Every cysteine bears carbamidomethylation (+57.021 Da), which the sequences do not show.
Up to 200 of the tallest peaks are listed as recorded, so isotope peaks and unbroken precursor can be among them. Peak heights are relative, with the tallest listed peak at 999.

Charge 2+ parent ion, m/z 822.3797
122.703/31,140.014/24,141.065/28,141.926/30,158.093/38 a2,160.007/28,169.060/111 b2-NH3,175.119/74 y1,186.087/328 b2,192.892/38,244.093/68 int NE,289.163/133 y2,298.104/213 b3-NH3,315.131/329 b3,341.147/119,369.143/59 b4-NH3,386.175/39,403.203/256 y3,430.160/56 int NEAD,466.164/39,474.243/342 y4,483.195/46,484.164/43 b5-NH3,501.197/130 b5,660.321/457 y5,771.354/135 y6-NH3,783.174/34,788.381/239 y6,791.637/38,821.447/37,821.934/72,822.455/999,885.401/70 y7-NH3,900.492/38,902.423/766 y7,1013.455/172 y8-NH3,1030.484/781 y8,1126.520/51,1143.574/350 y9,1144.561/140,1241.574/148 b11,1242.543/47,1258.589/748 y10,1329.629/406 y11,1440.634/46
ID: ANEADLQNQWANNR (99%)
Chemical formula: C67H102N24O25
Monoisotopic mass: 1642.7448 Da
Intensity explained: 77%
Backbone bonds with an ion: 12 of 13
Source protein: Proline-rich protein PRCC (LOC113496667, A0A7E5VTT3)
Taxon: Trichoplusia ni
Observed mass: 1642.745 Da

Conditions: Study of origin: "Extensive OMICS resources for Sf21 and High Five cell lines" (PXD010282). Species in the dataset: Spodoptera frugiperda and Trichoplusia ni. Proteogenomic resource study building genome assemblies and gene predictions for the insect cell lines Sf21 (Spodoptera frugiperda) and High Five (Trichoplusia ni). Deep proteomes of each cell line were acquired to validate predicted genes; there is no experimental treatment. Recorded for this sample: strain: High Five; material: cells; extract: tryptic peptides, high pH reversed-phase prefractionated; method: MaxQuant Andromeda peak list, HCD FTMS. The digestion used trypsin. Peaks come from MaxQuant's processed lists, in which most multiply charged fragments are given as 1+.